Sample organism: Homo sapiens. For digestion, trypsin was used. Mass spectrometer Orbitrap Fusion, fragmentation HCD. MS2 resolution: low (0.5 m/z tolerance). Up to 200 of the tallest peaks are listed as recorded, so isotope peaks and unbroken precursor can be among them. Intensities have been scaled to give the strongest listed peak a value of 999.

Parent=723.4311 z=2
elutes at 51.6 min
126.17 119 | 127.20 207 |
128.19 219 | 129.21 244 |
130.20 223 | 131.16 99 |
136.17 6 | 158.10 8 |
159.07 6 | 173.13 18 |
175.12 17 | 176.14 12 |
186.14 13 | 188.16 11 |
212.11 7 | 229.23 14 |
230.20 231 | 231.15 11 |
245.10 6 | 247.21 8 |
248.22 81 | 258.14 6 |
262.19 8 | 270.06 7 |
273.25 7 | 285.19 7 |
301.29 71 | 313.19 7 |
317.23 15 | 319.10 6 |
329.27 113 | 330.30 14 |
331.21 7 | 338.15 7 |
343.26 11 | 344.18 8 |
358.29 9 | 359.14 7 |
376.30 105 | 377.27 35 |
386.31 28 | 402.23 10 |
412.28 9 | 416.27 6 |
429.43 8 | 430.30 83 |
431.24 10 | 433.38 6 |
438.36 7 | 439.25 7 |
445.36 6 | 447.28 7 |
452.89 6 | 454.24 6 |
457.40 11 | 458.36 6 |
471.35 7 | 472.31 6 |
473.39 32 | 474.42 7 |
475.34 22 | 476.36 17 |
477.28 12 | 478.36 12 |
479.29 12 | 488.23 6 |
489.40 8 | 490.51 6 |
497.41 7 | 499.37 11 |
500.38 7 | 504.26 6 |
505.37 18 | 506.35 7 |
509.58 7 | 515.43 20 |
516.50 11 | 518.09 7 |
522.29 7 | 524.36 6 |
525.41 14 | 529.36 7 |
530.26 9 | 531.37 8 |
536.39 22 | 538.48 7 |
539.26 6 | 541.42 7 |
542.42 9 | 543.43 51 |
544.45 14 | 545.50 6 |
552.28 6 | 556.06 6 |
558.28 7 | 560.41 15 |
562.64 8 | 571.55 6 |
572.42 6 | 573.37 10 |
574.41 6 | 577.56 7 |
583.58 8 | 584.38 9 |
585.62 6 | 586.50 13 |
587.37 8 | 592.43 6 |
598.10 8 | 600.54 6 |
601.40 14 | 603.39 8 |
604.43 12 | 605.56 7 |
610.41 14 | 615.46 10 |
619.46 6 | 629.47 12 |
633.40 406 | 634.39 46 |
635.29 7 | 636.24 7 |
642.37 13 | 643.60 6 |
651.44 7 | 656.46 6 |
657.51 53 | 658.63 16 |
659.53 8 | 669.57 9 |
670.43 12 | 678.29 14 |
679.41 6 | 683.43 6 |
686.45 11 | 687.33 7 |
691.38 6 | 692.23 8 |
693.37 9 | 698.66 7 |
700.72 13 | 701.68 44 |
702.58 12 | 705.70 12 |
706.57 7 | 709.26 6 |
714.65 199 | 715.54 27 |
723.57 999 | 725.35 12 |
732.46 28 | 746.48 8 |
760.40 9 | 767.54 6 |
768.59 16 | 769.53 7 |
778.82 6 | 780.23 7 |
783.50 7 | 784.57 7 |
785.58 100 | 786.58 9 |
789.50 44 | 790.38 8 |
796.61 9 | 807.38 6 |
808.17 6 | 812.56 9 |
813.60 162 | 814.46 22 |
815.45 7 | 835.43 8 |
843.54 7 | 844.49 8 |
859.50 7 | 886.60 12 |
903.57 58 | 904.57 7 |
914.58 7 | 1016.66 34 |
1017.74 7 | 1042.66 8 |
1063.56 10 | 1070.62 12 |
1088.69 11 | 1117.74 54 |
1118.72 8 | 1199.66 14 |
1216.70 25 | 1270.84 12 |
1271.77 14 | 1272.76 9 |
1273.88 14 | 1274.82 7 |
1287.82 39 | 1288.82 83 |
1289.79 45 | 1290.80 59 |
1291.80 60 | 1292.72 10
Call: [TMT6plex]-VTLNGVPC[Carbamidomethyl]K[TMT6plex]
Chance of being right: 99%
Modified residues: a TMT 6/10/11-plex tag on the N-terminus, carbamidomethylation on C8 and a TMT 6/10/11-plex tag on K9; Precursor error: -0.1 ppm; Intensity explained: 31%; Bonds covered: 8 of 8; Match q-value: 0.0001; Protein match: Plexin-B2 (PLXNB2, O15031); Residues: 930-938; Neutral mass: 1444.848 Da; Stretches of unproven order: none
Ions assigned:
- 376.30: y1
- 536.39: y2
- 633.40: y3
- 732.46: y4
- 789.50: y5
- 903.57: y6
- 1016.66: y7
- 1117.74: y8
- 329.27: b1
- 430.30: b2
- 543.43: b3
- 657.51: b4
- 813.60: b6
- 1070.62: b8
- 615.46: y3-18
- 886.60: y6-17
- 412.28: b2-18
- 525.41: b3-18
- 796.61: b6-17
- 301.29: a1
- 515.43: a3
- 629.47: a4
- 785.58: a6
- 714.65: parent-18(2+)
- 377.27: y1 iso1
- 431.24: b2 iso1
- 544.45: b3 iso1
- 634.39: y3 iso1
- 658.63: b4 iso1
- 790.38: y5 iso1
- 814.46: b6 iso1
- 904.57: y6 iso1
- 1017.74: y7 iso1
- 1118.72: y8 iso1